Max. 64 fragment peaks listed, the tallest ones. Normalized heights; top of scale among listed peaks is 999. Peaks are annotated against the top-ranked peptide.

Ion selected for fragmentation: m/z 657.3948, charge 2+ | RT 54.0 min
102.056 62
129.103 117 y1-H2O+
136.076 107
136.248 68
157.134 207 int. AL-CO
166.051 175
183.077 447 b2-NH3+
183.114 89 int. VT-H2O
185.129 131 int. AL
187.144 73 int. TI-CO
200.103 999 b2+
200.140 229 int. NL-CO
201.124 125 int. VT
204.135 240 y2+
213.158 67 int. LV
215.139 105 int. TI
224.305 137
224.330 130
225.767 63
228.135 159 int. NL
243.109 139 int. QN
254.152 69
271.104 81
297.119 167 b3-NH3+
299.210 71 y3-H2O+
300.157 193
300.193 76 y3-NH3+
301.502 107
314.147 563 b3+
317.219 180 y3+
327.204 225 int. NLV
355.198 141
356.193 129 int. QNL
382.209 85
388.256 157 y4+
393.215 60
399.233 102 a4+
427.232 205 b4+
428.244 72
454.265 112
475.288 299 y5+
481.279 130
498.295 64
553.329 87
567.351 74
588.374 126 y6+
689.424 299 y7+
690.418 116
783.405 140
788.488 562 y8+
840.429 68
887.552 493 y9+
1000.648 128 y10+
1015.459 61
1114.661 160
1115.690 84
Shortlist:
- AQNLVVTISALGK: near certain, 99%
Elemental formula: C58H104N16O18
Monoisotopic mass: 1312.7715 Da
Mass error: +2.7 ppm
Backbone bonds with an ion: 10 of 12
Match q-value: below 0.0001
Source protein: Adenylate kinase (adk, A0ABY6IA72)
Protein's organism: Streptomyces peucetius
Stretches of unproven order: A1-Q2, G12-K13

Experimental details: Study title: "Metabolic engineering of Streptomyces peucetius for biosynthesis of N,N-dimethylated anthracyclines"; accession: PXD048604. The origin of the sample is Streptomyces peucetius subsp. caesius. Digestion enzyme: trypsin. For these measurements the instrument was Q Exactive HF and fragmentation was done by HCD.